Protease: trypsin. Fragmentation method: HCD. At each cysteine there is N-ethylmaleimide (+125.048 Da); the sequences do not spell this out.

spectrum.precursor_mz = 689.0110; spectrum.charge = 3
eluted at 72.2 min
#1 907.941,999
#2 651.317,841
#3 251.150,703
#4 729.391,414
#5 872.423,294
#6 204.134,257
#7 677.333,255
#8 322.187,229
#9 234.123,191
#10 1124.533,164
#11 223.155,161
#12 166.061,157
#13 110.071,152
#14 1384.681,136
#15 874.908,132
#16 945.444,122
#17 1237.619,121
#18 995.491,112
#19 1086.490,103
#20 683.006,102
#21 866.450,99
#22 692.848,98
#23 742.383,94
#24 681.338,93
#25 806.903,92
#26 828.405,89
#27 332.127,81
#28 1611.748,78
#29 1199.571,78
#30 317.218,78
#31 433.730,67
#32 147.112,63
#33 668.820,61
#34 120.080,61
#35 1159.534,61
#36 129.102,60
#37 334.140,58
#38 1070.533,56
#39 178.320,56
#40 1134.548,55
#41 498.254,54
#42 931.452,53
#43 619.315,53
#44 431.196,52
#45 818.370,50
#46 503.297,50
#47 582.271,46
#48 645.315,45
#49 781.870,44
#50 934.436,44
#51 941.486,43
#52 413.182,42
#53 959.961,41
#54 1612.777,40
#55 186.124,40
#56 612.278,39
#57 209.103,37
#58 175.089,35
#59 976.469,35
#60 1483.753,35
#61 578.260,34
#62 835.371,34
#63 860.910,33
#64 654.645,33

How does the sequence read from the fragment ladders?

The neutral mass of the precursor (m/z 689.0110, 3+) is 2064.011 Da.

The y ladder begins at 19.018 (water plus a proton) and is read from the C-terminus:
y1 147.112: +128.094 = K
y2 204.134: +57.022 = G
y3 317.218: +113.084 = L/I
y4 503.297: +186.079 = W
y6 729.391: +226.094 = a gap, perhaps E + P
y7 866.450: +137.059 = H
y8 995.491: +129.041 = E
y9 1124.533: +129.042 = E
y10 1237.619: +113.086 = L/I
y11 1384.681: +147.062 = F
y12 1483.753: +99.072 = V
From the last y ion to the intact peptide (MH+): 581.27 = a gap (residues unknown)

The b ions, taken from the N-terminus, build up from a proton (1.007):
b2 251.150: +250.143 = a gap, perhaps H + L/I
b3 322.187: +71.037 = A
b5 582.271: +260.084 = a gap, perhaps E + M
b6 681.338: +99.067 = V
b7 828.405: +147.067 = F
b8 941.486: +113.081 = L/I
b9 1070.533: +129.047 = E
b10 1199.571: +129.038 = E

Combined: [250.143 Da]A[260.084 Da]VFLEEH[226.094 Da]WLGK. These steps give only the mass of each gap. Read L as L or I.

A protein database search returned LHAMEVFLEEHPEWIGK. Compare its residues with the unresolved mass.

250.143 Da is LH, whose residues add up to 250.143.
260.084 Da is ME, whose residues add up to 260.083.
226.094 Da is PE, whose residues add up to 226.095.
The peptide's calculated mass is 2064.014 Da.

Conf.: 0.99
What each peak is:
147.112 → y1
204.134 → y2
317.218 → y3
503.297 → y4
729.391 → y6
866.450 → y7
433.730 → y7++
995.491 → y8
498.254 → y8++
1124.533 → y9
1237.619 → y10
619.315 → y10++
1384.681 → y11
692.848 → y11++
1483.753 → y12
742.383 → y12++
806.903 → y13++
872.423 → y14++
907.941 → y15++
976.469 → y16++
651.317 → y16+++
251.150 → b2
322.187 → b3
582.271 → b5
681.338 → b6
828.405 → b7
941.486 → b8
1070.533 → b9
1199.571 → b10
668.820 → b11++
781.870 → b13++
874.908 → b14++
931.452 → b15++
959.961 → b16++
129.102 → y1-H2O
186.124 → y2-H2O
223.155 → a2
683.006 → p-H2O+++
209.103 → internal-HA
332.127 → internal-AME
413.182 → internal-PEW
431.196 → internal-AMEV
110.071 → imm(H)
120.080 → imm(F)